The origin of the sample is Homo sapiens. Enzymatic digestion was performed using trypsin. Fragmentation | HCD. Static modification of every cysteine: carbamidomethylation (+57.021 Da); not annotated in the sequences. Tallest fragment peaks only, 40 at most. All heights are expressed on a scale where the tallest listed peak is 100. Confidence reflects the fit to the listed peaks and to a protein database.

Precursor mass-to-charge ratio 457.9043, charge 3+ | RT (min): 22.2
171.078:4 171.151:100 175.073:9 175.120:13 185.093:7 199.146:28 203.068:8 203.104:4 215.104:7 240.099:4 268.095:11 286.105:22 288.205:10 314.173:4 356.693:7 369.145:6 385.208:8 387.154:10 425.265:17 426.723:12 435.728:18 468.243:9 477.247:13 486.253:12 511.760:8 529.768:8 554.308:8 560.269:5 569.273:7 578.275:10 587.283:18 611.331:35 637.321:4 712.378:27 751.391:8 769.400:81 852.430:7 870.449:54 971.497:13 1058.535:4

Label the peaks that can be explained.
{"175.120": "y1 +R", "288.205": "y2 +L", "425.265": "y3 +H", "554.308": "y4 +E", "611.331": "y5 +G", "712.378": "y6 +T", "356.693": "y6++", "769.400": "y7 +G", "385.208": "y7++", "870.449": "y8 +T", "435.728": "y8++", "971.497": "y9 +T", "486.253": "y9++", "1058.535": "y10 +S", "529.768": "y10++", "587.283": "y11++ +N(deam)", "199.146": "b2 +VV", "314.173": "b3 +N(deam)", "751.391": "y7-H2O", "426.723": "y8-H2O++", "477.247": "y9-H2O++", "578.275": "y11-H2O++", "171.151": "a2", "175.073": "internal-N(deam)S-CO", "185.093": "internal-TT-H2O", "203.068": "internal-N(deam)S", "203.104": "internal-TT", "215.104": "internal-VN(deam)"}

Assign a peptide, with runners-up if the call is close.
VVN(deam)STTGTGEHLR (confidence 99%)

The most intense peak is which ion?
The signal at m/z 171.151 corresponds to a2, namely the first 2 residues (VV), charge 1+, minus CO.

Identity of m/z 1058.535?
You are looking at y10 at m/z 1058.535, which corresponds to the last 10 residues (STTGTGEHLR), charge 1+.

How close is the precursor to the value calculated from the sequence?
That is an error of +8.8 ppm, since the calculated m/z is 457.9003.